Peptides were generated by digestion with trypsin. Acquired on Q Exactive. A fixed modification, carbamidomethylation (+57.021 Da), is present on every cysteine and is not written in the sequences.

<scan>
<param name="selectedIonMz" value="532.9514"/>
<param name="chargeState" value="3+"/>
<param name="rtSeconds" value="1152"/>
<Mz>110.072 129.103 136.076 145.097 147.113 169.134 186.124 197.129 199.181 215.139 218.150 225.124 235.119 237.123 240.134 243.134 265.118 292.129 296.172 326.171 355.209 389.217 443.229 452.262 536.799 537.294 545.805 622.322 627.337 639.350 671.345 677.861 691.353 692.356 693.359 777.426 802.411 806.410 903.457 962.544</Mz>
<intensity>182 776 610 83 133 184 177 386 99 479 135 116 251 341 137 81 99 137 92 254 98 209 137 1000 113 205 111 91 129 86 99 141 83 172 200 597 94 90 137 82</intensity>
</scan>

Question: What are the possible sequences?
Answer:
- ELTYQGKPIDPHAK [near certain]

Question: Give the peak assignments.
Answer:
imm(H) 110.072
y1-H2O 129.103
imm(Y) 136.076
y1 147.113
int. GK 186.124
a2 215.139
y2 218.150
b2-H2O 225.124
int. PH 235.119
int. TY-CO 237.123
b2 243.134
int. TY 265.118
int. YQ 292.129
b3-H2O 326.171
y3 355.209
y7^2 389.217
y4 452.262
y10-H2O^2 536.799
y10-NH3^2 537.294
y10^2 545.805
y11^2 627.337
y12^2 677.861
y7 777.426
b7-H2O 802.411
y9 962.544

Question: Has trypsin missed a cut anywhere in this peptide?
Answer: No missed sites.